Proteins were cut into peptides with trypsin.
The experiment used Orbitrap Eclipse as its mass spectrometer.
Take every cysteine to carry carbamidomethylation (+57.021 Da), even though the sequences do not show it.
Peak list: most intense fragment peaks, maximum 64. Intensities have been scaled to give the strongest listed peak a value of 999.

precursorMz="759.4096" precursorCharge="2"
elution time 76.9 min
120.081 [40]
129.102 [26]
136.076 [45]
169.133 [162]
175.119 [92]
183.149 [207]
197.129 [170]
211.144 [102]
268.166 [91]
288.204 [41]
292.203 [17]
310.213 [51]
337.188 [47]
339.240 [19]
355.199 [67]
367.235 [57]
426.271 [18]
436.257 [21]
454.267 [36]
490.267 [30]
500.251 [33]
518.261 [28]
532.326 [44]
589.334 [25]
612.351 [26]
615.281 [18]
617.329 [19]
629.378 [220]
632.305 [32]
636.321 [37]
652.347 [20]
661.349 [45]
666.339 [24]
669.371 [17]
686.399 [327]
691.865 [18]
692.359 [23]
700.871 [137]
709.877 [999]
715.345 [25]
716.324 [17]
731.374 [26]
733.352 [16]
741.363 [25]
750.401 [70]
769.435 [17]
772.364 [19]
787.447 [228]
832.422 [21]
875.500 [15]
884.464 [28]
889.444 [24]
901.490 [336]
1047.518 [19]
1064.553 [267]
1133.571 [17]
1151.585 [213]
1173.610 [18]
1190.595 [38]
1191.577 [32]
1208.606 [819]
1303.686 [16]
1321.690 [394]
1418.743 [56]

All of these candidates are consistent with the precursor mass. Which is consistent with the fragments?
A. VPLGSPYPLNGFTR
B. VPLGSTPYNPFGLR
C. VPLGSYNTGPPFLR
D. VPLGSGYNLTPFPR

C: VPLGSYNTGPPFLR.

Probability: 99%
Labelled peaks:
mz,ion
120.081,imm. F
136.076,imm. Y
169.133,a2
175.119,y1
183.149,internal PL-CO
197.129,b2
211.144,internal PL
268.166,internal PLG
288.204,y2
292.203,b3-H2O
310.213,b3
339.240,a4
355.199,internal PLGS
367.235,b4
426.271,a5
436.257,b5-H2O
454.267,b5
518.261,internal PLGSY
532.326,y4
589.334,a6
612.351,y5-NH3
617.329,b6
629.378,y5
632.305,internal PLGSYN
652.347,y12-H2O 2+
661.349,y12 2+
669.371,y6-NH3
686.399,y6
700.871,y13-H2O 2+
709.877,y13 2+
731.374,b7
750.401,p-H2O 2+
769.435,y7-H2O
787.447,y7
832.422,b8
884.464,y8-NH3
889.444,b9
901.490,y8
1047.518,y9-NH3
1064.553,y9
1133.571,y10-H2O
1151.585,y10
1190.595,y11-H2O
1191.577,y11-NH3
1208.606,y11
1303.686,y12-H2O
1321.690,y12
1418.743,y13